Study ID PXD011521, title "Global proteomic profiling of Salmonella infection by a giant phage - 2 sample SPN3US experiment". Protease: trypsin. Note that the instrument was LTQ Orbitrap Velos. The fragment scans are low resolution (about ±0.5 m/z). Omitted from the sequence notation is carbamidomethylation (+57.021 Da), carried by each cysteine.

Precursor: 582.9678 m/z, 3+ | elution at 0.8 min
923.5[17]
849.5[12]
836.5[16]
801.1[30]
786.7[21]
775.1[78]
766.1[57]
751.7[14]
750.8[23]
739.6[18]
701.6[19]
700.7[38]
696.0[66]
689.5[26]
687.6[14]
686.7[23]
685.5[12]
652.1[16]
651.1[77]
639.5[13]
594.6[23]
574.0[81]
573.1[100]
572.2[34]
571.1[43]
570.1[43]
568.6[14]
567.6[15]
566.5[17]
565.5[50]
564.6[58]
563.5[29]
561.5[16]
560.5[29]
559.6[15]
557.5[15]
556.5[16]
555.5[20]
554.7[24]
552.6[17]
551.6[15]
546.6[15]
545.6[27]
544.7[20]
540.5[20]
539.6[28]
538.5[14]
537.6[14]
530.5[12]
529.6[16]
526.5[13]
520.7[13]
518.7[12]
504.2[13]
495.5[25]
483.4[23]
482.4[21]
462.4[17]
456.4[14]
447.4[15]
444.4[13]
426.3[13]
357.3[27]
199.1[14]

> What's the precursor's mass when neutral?
It comes to 1745.882 Da, via (m/z − 1.00728) × 3.

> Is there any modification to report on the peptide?
None to report.

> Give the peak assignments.
y15(2+) (775.1), b13(2+) (651.1), y13(2+) (696.0), b16(2+) (801.1), y5 (560.5), b4 (357.3), y6 (689.5), b12(2+) (594.6), b15(2+) (750.8), y14(2+) (739.6), y8(2+) (462.4), y8 (923.5), y7 (836.5), y4 (447.4), b10(2+) (456.4), b7 (639.5), y9(2+) (526.5)

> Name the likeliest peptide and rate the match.
VVASPGQGQSFEIQATK (confidence 99%)

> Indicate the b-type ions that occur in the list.
b4, b7, b10, b12, b13, b15 and b16.

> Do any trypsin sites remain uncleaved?
Zero missed sites.

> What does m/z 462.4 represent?
The peak at m/z 462.4 comes from y8(2+), that is, the last 8 residues (SFEIQATK), charge 2+.